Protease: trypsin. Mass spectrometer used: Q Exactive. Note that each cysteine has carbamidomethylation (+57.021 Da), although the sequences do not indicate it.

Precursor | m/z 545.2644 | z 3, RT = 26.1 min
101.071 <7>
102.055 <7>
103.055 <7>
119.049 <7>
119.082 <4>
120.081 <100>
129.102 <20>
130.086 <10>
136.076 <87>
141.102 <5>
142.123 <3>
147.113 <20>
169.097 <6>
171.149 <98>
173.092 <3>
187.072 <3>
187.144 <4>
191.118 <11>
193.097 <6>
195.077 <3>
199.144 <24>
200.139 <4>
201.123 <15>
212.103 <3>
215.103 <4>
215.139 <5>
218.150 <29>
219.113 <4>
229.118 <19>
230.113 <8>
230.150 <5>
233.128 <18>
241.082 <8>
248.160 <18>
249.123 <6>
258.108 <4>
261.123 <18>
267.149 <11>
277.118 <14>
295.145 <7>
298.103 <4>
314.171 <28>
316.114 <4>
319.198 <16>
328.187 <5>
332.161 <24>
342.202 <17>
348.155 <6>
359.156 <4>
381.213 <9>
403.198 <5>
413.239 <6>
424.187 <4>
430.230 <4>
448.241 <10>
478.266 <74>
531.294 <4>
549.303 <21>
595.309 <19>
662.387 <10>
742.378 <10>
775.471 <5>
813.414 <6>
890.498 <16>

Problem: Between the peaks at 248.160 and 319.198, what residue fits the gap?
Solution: The interval measures 71.038 and matches alanine (A), residue mass 71.037.

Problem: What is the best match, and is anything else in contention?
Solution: ITQEEGYAFFEATK - 0.99

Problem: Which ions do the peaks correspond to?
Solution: y1 147.113, y2 248.160, y3 319.198, y4 448.241, y5 595.309, y6 742.378, y7 813.414, b2 215.139, y1-H2O 129.102, y1-NH3 130.086, y2-H2O 230.150, y4-H2O 430.230, a2 187.144, internal EEG-H2O 298.103, internal EEG 316.114, internal FEA 348.155, internal TQE 359.156, internal FFE 424.187, immonium Q 101.071, immonium E 102.055, immonium F 120.081, immonium Y 136.076
Likely interfering peptide: VVDLLAPYAK (2+, m/z 544.82): b2 199.144, y2 218.150, b3 314.171, y3 381.213, y4 478.266, y5 549.303, y6 662.387, y7 775.471, y8 890.498